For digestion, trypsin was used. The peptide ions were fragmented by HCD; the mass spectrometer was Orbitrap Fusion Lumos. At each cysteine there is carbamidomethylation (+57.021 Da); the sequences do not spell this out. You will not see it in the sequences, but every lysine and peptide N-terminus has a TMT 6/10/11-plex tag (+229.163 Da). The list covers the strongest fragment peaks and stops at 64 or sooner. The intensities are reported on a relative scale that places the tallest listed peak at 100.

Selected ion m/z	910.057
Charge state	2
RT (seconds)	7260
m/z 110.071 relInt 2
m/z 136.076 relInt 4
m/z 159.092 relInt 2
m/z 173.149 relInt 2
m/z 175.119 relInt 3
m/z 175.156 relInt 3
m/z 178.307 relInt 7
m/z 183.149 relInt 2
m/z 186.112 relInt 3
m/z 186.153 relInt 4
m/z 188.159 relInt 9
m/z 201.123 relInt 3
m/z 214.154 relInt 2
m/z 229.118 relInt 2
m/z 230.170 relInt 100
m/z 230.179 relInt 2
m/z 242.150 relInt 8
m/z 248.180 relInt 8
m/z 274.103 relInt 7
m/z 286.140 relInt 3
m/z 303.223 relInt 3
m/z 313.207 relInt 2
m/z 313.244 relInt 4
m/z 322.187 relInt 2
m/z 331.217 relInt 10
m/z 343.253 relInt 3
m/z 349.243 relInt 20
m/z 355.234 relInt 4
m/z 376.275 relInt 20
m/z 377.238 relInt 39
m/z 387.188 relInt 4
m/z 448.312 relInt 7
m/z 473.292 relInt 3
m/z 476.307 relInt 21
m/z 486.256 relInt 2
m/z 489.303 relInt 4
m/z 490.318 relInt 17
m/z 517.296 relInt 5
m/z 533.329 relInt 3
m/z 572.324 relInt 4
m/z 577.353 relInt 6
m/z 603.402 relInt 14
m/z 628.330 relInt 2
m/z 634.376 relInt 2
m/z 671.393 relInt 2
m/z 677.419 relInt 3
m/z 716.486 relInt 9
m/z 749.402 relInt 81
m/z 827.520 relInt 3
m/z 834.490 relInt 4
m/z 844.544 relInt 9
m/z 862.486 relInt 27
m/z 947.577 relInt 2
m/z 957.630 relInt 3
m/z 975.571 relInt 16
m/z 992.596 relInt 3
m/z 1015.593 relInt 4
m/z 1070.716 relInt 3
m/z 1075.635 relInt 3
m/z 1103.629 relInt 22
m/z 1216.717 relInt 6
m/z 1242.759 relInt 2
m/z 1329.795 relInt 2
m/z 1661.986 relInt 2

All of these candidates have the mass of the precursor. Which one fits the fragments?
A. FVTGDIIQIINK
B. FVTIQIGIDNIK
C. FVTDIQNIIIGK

A (FVTGDIIQIINK). The b and y ion matches total 18 for A, 7 for B and 5 for C.

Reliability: firm, 99%
Fragment assignments:
  201.123 int VT
  214.154 int IQ-CO
  229.118 int DI
  230.170 intact tag
  242.150 int IQ
  274.103 int TGD
  286.140 int GDI
  349.243 a1
  355.234 int IIQ
  376.275 y1
  377.238 b1
  387.188 int TGDI
  448.312 a2
  473.292 y2-NH3
  476.307 b2
  490.318 y2
  577.353 b3
  603.402 y3
  634.376 b4
  716.486 y4
  749.402 b5
  827.520 y5-NH3
  834.490 a6
  844.544 y5
  862.486 b6
  947.577 a7
  957.630 y6
  975.571 b7
  1070.716 y7
  1075.635 a8
  1103.629 b8
  1216.717 b9
  1242.759 y9
  1329.795 b10